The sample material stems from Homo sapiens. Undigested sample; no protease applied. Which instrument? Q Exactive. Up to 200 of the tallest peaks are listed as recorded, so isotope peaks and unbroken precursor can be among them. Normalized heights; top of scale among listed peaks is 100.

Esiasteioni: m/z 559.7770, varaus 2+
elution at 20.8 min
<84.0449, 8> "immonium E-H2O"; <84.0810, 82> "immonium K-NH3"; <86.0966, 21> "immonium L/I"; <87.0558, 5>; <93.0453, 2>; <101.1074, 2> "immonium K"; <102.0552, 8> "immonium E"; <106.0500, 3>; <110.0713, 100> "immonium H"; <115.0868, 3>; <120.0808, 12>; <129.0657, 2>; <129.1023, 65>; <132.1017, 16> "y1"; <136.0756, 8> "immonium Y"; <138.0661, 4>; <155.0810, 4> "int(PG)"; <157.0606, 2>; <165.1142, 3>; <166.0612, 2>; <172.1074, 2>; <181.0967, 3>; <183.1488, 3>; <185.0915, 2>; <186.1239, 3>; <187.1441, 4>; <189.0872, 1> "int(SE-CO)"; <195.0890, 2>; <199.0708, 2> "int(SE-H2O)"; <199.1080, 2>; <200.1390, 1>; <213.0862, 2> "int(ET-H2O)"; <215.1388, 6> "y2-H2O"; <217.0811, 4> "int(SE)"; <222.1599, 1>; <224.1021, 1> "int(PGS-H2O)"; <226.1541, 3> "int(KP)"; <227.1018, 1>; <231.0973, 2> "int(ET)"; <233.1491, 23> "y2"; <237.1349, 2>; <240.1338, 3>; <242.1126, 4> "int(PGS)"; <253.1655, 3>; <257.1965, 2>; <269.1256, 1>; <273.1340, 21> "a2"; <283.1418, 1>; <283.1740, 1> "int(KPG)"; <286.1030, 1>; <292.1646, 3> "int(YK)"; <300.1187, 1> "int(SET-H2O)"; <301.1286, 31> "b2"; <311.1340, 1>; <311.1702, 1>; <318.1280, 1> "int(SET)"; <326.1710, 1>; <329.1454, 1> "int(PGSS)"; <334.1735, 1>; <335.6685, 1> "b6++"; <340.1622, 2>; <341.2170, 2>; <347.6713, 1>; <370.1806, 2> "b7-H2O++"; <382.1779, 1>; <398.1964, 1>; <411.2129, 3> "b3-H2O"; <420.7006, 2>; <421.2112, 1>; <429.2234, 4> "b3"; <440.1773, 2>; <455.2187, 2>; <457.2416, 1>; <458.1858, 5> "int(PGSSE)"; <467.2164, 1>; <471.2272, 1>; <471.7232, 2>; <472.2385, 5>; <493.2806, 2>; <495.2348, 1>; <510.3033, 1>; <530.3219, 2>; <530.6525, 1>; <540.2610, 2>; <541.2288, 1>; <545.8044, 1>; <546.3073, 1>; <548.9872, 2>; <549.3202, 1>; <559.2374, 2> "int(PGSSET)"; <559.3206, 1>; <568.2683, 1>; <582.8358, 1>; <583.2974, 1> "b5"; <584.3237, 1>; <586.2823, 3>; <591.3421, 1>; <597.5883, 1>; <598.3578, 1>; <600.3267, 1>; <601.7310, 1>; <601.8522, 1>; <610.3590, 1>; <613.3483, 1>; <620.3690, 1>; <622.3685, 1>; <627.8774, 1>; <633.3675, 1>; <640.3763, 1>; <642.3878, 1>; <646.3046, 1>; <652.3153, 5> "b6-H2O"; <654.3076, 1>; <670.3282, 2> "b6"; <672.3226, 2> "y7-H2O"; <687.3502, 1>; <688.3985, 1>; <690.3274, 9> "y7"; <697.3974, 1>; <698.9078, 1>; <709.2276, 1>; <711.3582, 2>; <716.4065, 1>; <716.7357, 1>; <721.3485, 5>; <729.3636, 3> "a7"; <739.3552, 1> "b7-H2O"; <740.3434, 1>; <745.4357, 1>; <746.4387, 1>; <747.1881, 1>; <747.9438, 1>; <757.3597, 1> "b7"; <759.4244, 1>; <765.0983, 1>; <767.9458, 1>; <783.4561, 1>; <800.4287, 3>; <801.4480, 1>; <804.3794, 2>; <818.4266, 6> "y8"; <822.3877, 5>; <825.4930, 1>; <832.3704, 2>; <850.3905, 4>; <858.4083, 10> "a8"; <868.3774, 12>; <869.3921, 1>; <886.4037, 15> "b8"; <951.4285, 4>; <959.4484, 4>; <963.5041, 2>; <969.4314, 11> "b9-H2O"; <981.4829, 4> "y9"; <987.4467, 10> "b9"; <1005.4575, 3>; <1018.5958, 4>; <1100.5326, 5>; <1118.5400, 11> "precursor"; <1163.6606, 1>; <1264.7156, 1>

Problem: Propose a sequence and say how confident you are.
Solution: HYKPGSSETL (almost certain, 99%)

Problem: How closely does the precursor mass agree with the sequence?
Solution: Calc. m/z 559.7775, error -0.8 ppm.

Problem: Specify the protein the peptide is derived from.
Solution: Uncharacterized protein C5orf34 (C5orf34, Q96MH7), residues 597 to 606.

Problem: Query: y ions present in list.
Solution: y1, y2, y7, y8 and y9.

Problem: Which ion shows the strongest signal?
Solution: You are looking at immonium H at m/z 110.0713, which corresponds to the immonium ion of histidine.